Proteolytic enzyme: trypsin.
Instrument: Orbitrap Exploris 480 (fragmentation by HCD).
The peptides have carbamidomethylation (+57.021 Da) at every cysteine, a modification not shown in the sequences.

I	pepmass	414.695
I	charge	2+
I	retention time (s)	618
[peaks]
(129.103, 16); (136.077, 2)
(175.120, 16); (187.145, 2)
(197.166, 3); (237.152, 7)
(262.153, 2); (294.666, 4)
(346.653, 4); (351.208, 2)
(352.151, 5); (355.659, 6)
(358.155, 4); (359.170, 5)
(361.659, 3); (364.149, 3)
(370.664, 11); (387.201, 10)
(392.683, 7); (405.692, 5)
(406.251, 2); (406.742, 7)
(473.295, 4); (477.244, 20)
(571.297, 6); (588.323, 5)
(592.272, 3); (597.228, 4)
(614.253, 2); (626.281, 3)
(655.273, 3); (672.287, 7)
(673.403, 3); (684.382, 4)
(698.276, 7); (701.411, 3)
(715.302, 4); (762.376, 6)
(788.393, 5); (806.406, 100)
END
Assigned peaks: y1 +R = 175.120; y2 +S = 262.153; y4 +TN = 477.244; y5 +D[Cation:Na] = 614.253; y6 +T = 715.302; y6 2+ = 358.155; b3 +ITD[Cation:Na] = 352.151; y3-NH3 = 359.170; y5-NH3 = 597.228; y6-NH3 = 698.276; a2 = 187.145; precursor-H2O 2+ = 405.692
What it could be:
#1 ITDTNSR, carrying a sodium ion in place of a proton (+21.982 Da) at an undetermined site (very likely, 90%)
Observed mass: 827.375 Da